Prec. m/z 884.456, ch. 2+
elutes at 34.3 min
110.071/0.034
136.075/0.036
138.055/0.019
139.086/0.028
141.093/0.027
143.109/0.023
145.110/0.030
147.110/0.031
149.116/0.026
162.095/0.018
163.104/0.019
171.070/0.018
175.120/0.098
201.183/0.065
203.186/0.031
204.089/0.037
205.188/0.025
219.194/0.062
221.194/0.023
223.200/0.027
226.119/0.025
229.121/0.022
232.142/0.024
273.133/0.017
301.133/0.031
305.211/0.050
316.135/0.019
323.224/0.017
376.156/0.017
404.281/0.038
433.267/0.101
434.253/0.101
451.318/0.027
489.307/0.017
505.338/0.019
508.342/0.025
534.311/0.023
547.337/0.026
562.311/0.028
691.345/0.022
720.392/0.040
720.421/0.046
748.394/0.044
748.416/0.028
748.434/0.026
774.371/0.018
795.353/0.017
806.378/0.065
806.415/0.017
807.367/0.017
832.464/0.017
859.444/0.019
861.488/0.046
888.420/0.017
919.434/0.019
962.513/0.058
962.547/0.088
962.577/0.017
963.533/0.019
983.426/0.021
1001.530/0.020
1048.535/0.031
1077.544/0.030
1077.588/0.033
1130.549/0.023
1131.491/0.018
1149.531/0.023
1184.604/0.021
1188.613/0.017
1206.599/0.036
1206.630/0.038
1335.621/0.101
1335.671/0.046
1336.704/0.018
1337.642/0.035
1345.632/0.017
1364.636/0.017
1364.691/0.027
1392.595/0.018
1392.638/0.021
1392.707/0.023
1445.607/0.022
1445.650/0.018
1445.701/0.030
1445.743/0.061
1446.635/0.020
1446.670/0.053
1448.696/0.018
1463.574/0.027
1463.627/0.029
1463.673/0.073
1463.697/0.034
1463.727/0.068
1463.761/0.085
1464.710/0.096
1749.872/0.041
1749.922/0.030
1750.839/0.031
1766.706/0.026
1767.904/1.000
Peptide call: [iTRAQ8plex]-QEEDLETMTVLR
Confidence: secure, 99%
Alternative assignments: -
PTMs: an iTRAQ 8-plex tag on the N-terminus
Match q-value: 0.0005
Protein match: Optineurin (OPTN, A0ABI7XJT6)
Protein positions: 448-459
Taxon: Felis catus
Precursor neutral mass: 1766.897 Da
Peak assignments:
y1: 175.12
cleaved tag: 305.21
b1: 433.27
a2: 534.31
b2: 562.31
b3: 691.35
y6: 720.42
b4: 806.38
y8: 962.55
y9: 1077.54
y10-H2O: 1188.61
y10: 1206.60
y11: 1335.67
b9-NH3: 1364.64
b10-NH3: 1463.70
p: 1767.90

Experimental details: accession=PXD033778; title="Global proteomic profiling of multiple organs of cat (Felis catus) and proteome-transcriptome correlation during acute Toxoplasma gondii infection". Taxonomy: Felis catus. The peptides result from digestion with trypsin. Instrument = TripleTOF 5600.